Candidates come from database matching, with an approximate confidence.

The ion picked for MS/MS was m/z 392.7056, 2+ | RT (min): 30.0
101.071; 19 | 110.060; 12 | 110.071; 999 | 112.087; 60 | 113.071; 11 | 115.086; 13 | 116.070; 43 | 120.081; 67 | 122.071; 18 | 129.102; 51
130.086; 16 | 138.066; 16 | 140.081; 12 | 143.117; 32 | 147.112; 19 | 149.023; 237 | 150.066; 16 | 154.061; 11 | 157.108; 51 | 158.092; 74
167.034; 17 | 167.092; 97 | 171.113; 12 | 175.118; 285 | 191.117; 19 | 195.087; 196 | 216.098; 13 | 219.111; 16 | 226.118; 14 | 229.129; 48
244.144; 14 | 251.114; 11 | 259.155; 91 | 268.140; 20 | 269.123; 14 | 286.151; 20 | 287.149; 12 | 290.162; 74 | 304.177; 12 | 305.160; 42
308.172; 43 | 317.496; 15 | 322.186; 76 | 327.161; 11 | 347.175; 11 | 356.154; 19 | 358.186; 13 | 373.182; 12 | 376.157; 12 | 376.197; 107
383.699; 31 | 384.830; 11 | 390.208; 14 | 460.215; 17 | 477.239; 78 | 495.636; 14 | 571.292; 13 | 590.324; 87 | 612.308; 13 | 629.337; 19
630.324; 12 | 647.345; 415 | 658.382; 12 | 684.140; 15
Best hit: HGISSQR, confident
Modified residues: none
Formula: C31H53N13O11
Calculated mass: 783.3987 Da
Precursor error: -2.7 ppm
Cleavages seen: 5 of 6
Order not fixed by the main ion series: S5-Q6
Assigned peaks:
101.071; 19 [immonium Q] | 110.060; 12 [n/a] | 110.071; 999 [immonium H] | 112.087; 60 [immonium R-NH3] | 113.071; 11 [n/a] | 115.086; 13 [n/a] | 116.070; 43 [n/a] | 120.081; 67 [n/a] | 122.071; 18 [n/a] | 129.102; 51 [n/a]
130.086; 16 [n/a] | 138.066; 16 [n/a] | 140.081; 12 [n/a] | 143.117; 32 [int GI-CO] | 147.112; 19 [n/a] | 149.023; 237 [n/a] | 150.066; 16 [n/a] | 154.061; 11 [n/a] | 157.108; 51 [y1-H2O] | 158.092; 74 [y1-NH3]
167.034; 17 [n/a] | 167.092; 97 [a2] | 171.113; 12 [int GI] | 175.118; 285 [y1] | 191.117; 19 [n/a] | 195.087; 196 [b2] | 216.098; 13 [int SQ] | 219.111; 16 [n/a] | 226.118; 14 [n/a] | 229.129; 48 [n/a]
244.144; 14 [n/a] | 251.114; 11 [n/a] | 259.155; 91 [n/a] | 268.140; 20 [n/a] | 269.123; 14 [n/a] | 286.151; 20 [y2-NH3] | 287.149; 12 [y5-NH3(2+)] | 290.162; 74 [b3-H2O] | 304.177; 12 [n/a] | 305.160; 42 [n/a]
308.172; 43 [b3] | 317.496; 15 [n/a] | 322.186; 76 [n/a] | 327.161; 11 [n/a] | 347.175; 11 [n/a] | 356.154; 19 [n/a] | 358.186; 13 [n/a] | 373.182; 12 [y3-NH3] | 376.157; 12 [n/a] | 376.197; 107 [n/a]
383.699; 31 [parent-H2O(2+)] | 384.830; 11 [n/a] | 390.208; 14 [y3] | 460.215; 17 [y4-NH3] | 477.239; 78 [y4] | 495.636; 14 [n/a] | 571.292; 13 [n/a] | 590.324; 87 [y5] | 612.308; 13 [n/a] | 629.337; 19 [y6-H2O]
630.324; 12 [y6-NH3] | 647.345; 415 [y6] | 658.382; 12 [n/a] | 684.140; 15 [n/a]

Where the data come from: The study covers Mycobacterium tuberculosis and Homo sapiens. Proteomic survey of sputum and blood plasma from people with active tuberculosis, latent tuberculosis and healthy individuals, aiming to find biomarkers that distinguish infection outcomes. Conditions of this sample: extract: FASP tryptic digest. Protease: trypsin. The spectra come from Q Exactive, and fragmentation was by HCD.